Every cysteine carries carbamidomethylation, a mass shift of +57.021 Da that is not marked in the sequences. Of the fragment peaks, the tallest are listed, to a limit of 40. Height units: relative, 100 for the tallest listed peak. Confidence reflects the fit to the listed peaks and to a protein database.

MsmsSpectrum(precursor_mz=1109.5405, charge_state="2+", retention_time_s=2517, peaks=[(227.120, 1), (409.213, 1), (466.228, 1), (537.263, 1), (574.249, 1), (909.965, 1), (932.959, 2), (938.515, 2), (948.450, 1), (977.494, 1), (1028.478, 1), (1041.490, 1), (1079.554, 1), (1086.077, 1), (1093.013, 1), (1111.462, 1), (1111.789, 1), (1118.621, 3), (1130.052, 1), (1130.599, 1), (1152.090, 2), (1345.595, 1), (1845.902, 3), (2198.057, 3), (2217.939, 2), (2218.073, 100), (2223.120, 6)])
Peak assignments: {"409.213": "y3 +FDK", "466.228": "y4 +G", "537.263": "y5 +A", "1845.902": "y17", "227.120": "b2-H2O", "2218.073": "precursor"}
Hits: {"FPQPEDQGLEEQGLLAGFDK": 0.60}

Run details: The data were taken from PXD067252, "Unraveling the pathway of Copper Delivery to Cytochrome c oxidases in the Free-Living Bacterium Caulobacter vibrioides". Source organism: Caulobacter vibrioides NA1000. Recorded for this sample: strain: NA1000; material: whole cells. The digest was prepared with trypsin. Acquisition instrument: timsTOF Pro.